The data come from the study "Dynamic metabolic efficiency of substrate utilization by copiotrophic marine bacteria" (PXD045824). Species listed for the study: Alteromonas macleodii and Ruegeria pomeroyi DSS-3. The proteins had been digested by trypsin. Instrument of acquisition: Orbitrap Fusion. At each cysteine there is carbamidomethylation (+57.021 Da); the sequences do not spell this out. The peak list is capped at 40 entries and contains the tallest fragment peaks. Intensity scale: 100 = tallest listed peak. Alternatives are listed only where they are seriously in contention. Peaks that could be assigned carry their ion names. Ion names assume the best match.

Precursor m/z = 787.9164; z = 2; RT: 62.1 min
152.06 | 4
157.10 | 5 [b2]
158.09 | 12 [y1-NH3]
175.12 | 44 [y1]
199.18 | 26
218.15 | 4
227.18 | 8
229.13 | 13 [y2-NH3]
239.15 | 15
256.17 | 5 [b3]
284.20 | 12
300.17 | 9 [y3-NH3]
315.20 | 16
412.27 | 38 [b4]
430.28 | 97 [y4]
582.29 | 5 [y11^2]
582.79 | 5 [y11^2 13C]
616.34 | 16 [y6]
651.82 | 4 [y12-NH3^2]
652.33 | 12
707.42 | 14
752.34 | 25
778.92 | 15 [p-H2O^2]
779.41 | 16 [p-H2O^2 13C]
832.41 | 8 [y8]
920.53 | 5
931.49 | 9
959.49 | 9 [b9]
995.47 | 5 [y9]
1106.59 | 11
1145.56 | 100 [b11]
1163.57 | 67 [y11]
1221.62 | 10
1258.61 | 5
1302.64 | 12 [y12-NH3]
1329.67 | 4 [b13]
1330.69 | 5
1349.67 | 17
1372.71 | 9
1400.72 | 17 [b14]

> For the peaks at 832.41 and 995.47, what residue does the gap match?
They sit 163.06 apart, and that matches tyrosine (Y) (residue mass 163.06).

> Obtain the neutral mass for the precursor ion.
With 1.00728 as the proton mass, (m/z − 1.00728) × 2 = 1573.818 Da.

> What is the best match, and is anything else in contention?
GVVRPAYSEADIAAR - 0.99
Probably mixed in: LIGADGENVGVVHPAK, 2+, precursor 788.43. Ions: y2 218.15, b2 227.18, b3 284.20, y3 315.20, y7 707.42, y9 920.53, y11 1106.59, y12 1221.62, y14 1349.67